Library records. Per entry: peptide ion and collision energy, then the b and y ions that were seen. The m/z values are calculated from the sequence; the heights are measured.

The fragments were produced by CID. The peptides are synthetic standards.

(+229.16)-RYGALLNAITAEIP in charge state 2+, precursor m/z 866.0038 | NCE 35
544.824[0.02] b8(2+) / 601.366[0.03] b9(2+) / 651.890[0.02] b10(2+) / 687.409[0.04] b11(2+) /
751.930[0.93] b12(2+) / 808.472[1.00] b13(2+) / 1201.725[0.02] b9 / 1502.853[0.02] b12

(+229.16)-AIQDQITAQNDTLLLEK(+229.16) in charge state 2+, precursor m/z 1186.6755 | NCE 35
376.276[0.17] y1 / 414.291[0.11] b2 / 505.318[0.21] y2 / 542.350[0.16] b3 /
618.402[0.30] y3 / 657.377[1.00] b4 / 731.486[0.25] y4 / 785.435[0.57] b5 /
844.570[0.12] y5 / 898.520[0.54] b6 / 945.618[0.66] y6 / 999.567[0.31] b7 /
1060.645[0.16] y7 / 1070.604[0.24] b8 / 1174.688[0.05] y8 / 1198.663[0.26] b9 /
1302.747[0.28] y9 / 1312.706[0.11] b10 / 1373.784[0.37] y10 / 1427.733[0.43] b11 /
1474.831[0.68] y11 / 1528.781[0.07] b12 / 1587.916[0.18] y12 / 1641.865[0.13] b13 /
1715.974[0.34] y13 / 1754.949[0.18] b14 / 1831.001[0.10] y14 / 1868.033[0.11] b15 /
1959.060[0.06] y15 / 1997.075[0.11] b16

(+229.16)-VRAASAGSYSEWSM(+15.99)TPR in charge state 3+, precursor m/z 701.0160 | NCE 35
272.172[0.14] y2 / 465.272[0.29] b8(2+) / 546.804[0.71] b9(2+) / 590.320[0.57] b10(2+) /
607.287[0.57] y5 / 654.841[1.00] b11(2+) / 658.782[0.14] y11(2+) / 747.881[0.57] b12(2+) /
791.397[0.29] b13(2+) / 793.366[0.71] y6 / 842.505[0.14] b7 / 915.438[0.29] b15(2+) /
922.409[0.29] y7 / 929.537[0.14] b8 / 1009.441[0.29] y8 / 1308.675[0.14] b11

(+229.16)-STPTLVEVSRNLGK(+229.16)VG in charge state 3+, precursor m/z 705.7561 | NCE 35
317.202[0.15] b1 / 418.250[0.20] b2 / 486.811[0.07] y7(2+) / 515.303[0.05] b3 /
530.327[0.10] y8(2+) / 532.366[0.12] y3 / 579.861[0.56] y9(2+) / 589.387[0.49] y4 /
616.350[0.17] b4 / 644.383[0.12] y10(2+) / 650.377[0.15] b10(2+) / 693.917[0.29] y11(2+) /
729.434[0.39] b5 / 750.459[0.12] y12(2+) / 763.941[0.07] b12(2+) / 792.451[0.10] b13(2+) /
800.983[0.12] y13(2+) / 816.514[0.37] y6 / 828.503[0.37] b6 / 849.509[1.00] y14(2+) /
900.033[0.22] y15(2+) / 957.545[0.66] b7 / 971.080[0.54] b14(2+) / 972.615[0.22] y7 /
1056.614[0.10] b8 / 1059.647[0.05] y8 / 1143.646[0.05] b9 / 1158.716[0.02] y9 /
1287.758[0.05] y10

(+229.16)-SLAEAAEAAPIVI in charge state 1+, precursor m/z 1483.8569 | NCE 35
430.286[0.01] b2 / 501.323[0.03] b3 / 630.366[0.13] b4 / 701.403[0.14] b5 /
772.440[0.17] b6 / 901.483[0.35] b7 / 972.520[0.58] b8 / 1043.557[1.00] b9 /
1140.610[0.02] b10 / 1253.694[0.11] b11 / 1352.762[0.16] b12

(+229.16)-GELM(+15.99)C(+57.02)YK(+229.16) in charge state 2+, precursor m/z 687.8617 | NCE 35
287.192[0.14] b1 / 376.276[0.52] y1 / 416.234[1.00] b2 / 529.318[0.60] b3 /
539.339[0.40] y2 / 676.354[0.24] b4 / 699.370[0.66] y3 / 836.384[0.14] b5 /
846.405[0.26] y4 / 959.489[0.44] y5 / 999.448[0.26] b6 / 1088.532[0.10] y6

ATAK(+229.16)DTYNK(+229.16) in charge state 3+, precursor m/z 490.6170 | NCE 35
173.092[0.05] b2 / 244.129[0.05] b3 / 245.663[0.05] y2(2+) / 301.197[0.16] b4(2+) /
327.195[0.32] y3(2+) / 358.711[0.32] b5(2+) / 376.276[1.00] y1 / 377.718[0.47] y4(2+) /
409.234[0.42] b6(2+) / 435.232[0.11] y5(2+) / 547.788[0.16] b8(2+) / 601.387[0.11] b4 /
613.861[0.11] y6(2+) / 649.379[0.26] y7(2+) / 653.382[0.58] y3 / 716.414[0.21] b5 /
754.430[0.05] y4 / 817.462[0.05] b6 / 869.457[0.05] y5

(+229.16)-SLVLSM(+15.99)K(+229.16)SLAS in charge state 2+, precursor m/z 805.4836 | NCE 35
430.286[0.17] b2 / 529.355[0.25] b3 / 617.386[0.08] b7(2+) / 642.439[0.25] b4 /
660.902[0.25] b8(2+) / 717.444[0.42] b9(2+) / 729.471[0.17] b5 / 734.461[0.08] y5 /
752.962[1.00] b10(2+) / 968.528[0.08] y7 / 1081.612[0.08] y8

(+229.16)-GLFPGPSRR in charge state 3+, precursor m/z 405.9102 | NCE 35
175.119[0.16] y1 / 258.156[0.25] y4(2+) / 286.667[0.02] y5(2+) / 287.192[0.04] b1 /
331.220[0.02] y2 / 335.193[0.60] y6(2+) / 418.252[0.04] y3 / 465.269[0.02] y8(2+) /
515.305[0.16] y4 / 521.306[0.38] b8(2+) / 547.344[1.00] b3 / 572.326[0.14] y5 /
669.379[0.06] y6 / 701.418[0.14] b5